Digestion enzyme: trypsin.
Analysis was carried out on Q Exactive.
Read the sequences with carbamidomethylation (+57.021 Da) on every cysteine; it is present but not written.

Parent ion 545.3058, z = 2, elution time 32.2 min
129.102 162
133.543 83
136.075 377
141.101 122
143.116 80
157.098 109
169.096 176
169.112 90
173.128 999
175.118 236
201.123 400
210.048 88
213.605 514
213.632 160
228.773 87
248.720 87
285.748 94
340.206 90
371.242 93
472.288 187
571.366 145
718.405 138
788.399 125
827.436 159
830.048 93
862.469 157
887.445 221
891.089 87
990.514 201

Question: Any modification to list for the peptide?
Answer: No, there is none to report.

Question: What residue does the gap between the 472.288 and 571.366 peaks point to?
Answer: The interval measures 99.078 and matches valine (V), residue mass 99.068.

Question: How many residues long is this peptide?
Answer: Length: 11 residues.

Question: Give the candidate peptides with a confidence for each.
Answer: VGAGSFVTPVR, probability 0.99

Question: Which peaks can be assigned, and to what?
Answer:
y1	175.118
y3	371.242
y4	472.288
y5	571.366
y8	862.469
b2	157.098
a2	129.102

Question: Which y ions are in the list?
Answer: y1, y3, y4, y5 and y8.